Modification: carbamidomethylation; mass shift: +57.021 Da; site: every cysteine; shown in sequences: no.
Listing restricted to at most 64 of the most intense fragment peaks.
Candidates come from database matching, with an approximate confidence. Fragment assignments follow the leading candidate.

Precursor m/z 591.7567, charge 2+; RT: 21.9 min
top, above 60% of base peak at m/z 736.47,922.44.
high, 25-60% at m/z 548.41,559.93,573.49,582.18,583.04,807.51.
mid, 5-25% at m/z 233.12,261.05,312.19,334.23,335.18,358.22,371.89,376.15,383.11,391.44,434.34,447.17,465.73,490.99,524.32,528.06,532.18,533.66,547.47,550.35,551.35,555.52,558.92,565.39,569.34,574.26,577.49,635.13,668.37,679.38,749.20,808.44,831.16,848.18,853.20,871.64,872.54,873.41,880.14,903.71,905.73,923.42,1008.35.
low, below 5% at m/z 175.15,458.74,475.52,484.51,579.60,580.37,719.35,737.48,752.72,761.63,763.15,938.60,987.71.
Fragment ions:
- 175.15: y1
- 335.18: y2
- 434.34: y3
- 548.41: y4
- 679.38: y5
- 736.47: y6
- 807.51: y7
- 922.44: y8
- 261.05: b2
- 376.15: b3
- 447.17: b4
- 635.13: b6
- 749.20: b7
- 848.18: b8
- 1008.35: b9
- 719.35: y6-NH3
- 358.22: b3-H2O
- 233.12: a2
- 583.04: prec-H2O^2
- 737.48: y6 isotope
- 808.44: y7 isotope
- 923.42: y8 isotope
Interpretation: M(ox)IDAGMNVCR, probability 0.99
Mods: oxidation on M1
Formula: C45H79N15O16S3
Theoretical neutral mass: 1181.4991 Da
Error: -0.2 ppm
Explained intensity: 57%
Bonds covered: 8 of 9
Neutral mass: 1181.499 Da

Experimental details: Sample conditions: organism: Thraustochytrium sp; strain: ATCC 26185; material: cells; treatment: NaCl 0 g/L. Digested with trypsin. The fragmentation method was CID. Expect fragment mass errors of up to 0.5 m/z.